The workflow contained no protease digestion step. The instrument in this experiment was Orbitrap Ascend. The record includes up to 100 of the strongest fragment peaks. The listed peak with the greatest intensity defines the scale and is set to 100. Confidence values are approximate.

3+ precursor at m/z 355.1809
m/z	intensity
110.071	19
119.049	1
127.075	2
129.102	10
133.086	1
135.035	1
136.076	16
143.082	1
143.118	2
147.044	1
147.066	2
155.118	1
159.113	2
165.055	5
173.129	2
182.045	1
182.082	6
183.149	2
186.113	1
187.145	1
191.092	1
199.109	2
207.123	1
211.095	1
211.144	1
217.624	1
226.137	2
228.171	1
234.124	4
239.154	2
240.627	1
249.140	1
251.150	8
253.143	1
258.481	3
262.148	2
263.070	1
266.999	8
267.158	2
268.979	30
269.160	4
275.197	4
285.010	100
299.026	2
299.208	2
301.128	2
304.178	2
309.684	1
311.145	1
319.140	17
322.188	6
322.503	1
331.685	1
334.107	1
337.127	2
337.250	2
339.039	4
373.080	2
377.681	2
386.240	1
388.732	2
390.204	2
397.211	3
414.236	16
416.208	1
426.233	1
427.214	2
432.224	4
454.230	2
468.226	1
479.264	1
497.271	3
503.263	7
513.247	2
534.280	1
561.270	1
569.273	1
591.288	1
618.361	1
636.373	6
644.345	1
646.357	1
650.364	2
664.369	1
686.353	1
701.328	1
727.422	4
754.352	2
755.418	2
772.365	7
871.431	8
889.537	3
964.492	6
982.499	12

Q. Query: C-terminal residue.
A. Tyrosine [Y].

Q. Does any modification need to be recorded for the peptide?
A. Yes. To be listed: oxidation on M5.

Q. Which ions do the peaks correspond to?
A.
m/z 182.08: y1 +Y
m/z 319.14: y2 +H
m/z 432.22: y3 +L
m/z 503.26: y4 +A
m/z 228.17: b2 +KV
m/z 299.21: b3 +A
m/z 414.24: b4 +D
m/z 561.27: b5 +M[Oxidation]
m/z 301.13: y2-H2O
m/z 701.33: y6-CH4SO
m/z 772.37: y7-CH4SO
m/z 871.43: y8-CH4SO
m/z 211.14: b2-NH3
m/z 397.21: b4-NH3
m/z 199.11: b4-NH3++
m/z 497.27: b5-CH4SO
m/z 386.24: a4
m/z 322.19: int. ALH
m/z 334.11: int. ADM[Oxidation]
m/z 110.07: imm H
m/z 136.08: imm Y

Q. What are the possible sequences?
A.
- KVADM[Oxidation]ALHY, probability 99%